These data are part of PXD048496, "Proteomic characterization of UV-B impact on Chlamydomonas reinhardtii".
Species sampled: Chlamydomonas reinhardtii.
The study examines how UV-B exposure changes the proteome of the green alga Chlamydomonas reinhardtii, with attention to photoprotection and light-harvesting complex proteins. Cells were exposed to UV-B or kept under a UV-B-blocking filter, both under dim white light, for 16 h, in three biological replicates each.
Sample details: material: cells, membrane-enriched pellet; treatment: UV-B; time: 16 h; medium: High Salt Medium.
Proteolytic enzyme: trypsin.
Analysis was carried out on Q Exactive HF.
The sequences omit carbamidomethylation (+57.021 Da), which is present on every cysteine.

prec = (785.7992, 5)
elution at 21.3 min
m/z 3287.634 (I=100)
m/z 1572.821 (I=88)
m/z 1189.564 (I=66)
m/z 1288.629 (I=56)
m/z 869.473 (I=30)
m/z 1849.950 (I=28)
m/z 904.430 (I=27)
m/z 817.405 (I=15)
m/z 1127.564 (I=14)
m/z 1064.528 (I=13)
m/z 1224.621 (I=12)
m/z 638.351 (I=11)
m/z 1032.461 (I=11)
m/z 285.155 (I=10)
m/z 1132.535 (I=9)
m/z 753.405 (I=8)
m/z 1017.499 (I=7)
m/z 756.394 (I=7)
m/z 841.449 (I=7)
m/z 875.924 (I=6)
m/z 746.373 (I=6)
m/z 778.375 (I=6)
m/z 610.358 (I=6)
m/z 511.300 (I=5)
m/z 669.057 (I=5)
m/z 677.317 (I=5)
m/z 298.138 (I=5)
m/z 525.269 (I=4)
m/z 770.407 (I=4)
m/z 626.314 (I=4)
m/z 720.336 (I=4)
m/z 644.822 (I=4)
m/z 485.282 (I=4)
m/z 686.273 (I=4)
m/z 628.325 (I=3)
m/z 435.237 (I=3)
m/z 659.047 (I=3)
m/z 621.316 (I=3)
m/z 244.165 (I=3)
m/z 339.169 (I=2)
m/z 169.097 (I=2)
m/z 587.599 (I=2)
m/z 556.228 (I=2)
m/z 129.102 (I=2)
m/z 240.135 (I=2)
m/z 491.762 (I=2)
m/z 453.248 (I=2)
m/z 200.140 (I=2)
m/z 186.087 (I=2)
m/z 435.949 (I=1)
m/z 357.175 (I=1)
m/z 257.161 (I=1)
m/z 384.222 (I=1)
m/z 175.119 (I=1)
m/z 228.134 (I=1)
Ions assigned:
* 129.102 = y1-H2O
* 169.097 = b2
* 240.135 = int(PAA)
* 244.165 = y2
* 285.155 = int(AAAA)
* 298.138 = b3
* 339.169 = int(ELN-H2O)
* 357.175 = int(ELN)
* 435.237 = y8++
* 453.248 = int(PAAAAA)
* 525.269 = b5
* 556.228 = int(PAEEE)
* 610.358 = a6
* 621.316 = b6-NH3
* 626.314 = int(PAKEEA)
* 628.325 = y11++
* 638.351 = b6
* 770.407 = y15++
* 841.449 = y17++
* 869.473 = y8
* 1064.528 = b10
* 1127.564 = y10
* 1849.950 = y19
* 3287.634 = y32
Ranked matches:
1. APELNIPAEEEEPAKEEAKPAAAAAAAKEEPAAEEKPK, 90%
Modified residues: none; Precursor mass error: -1.1 ppm; Matched intensity: 41%; Bonds covered: 12 of 37; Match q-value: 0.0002; Source protein: PB1 domain-containing protein (CHLRE_10g430501v5, A0A2K3D9U2); Residues: 639-676; Species: Chlamydomonas reinhardtii; Observed mass: 3923.960 Da; Order not shown by the fragments: A1-P2, L4-N5, P7-E10, E11-K19, P20-A21, P31-K36, P37-K38